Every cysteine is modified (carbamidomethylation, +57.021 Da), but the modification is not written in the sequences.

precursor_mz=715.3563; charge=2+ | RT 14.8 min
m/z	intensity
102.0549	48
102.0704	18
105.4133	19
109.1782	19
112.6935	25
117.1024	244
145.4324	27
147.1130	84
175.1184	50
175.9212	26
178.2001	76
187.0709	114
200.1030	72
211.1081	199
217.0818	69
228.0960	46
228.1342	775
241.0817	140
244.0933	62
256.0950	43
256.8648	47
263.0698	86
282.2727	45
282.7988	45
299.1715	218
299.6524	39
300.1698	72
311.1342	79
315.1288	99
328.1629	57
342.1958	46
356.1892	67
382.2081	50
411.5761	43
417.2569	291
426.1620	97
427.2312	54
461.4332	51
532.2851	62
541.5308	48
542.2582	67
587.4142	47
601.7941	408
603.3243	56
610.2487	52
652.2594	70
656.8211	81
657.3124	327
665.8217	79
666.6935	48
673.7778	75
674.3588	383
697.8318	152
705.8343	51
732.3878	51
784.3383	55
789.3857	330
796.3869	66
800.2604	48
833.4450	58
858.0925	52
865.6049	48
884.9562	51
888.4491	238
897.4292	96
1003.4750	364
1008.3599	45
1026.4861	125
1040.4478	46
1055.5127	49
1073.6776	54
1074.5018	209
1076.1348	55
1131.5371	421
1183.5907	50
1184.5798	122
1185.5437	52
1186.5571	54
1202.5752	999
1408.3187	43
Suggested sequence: VQAGADVDAADNRK - 0.99
Calculated mass: 1428.6957 Da
Bond coverage: 12 of 13
Precursor neutral mass: 1428.698 Da
Residues whose order the peaks leave open: N12-R13
What each peak is:
y12	1202.58
b2	228.13
y11	1131.54
y12^2+	601.79
y6	674.36
y9	1003.48
y7	789.39
y13-17^2+	657.31
y3	417.26
y8	888.45
b3	299.17
b2-17	211.11
y12-18	1184.58
AD internal	187.07
AGAD internal	315.13
y1	147.11
y13-18^2+	656.82
y13^2+	665.82
QA internal	200.10
b6	542.26
b4	356.19
GAD internal	244.09
y4	532.29
QAGA internal	328.16
y5	603.32
y12-17 13C	1186.56
b5	427.23
y12-17	1185.54

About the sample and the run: The sample: run type: standard. MS/MS fragmentation: HCD. The peptides are synthetic standards.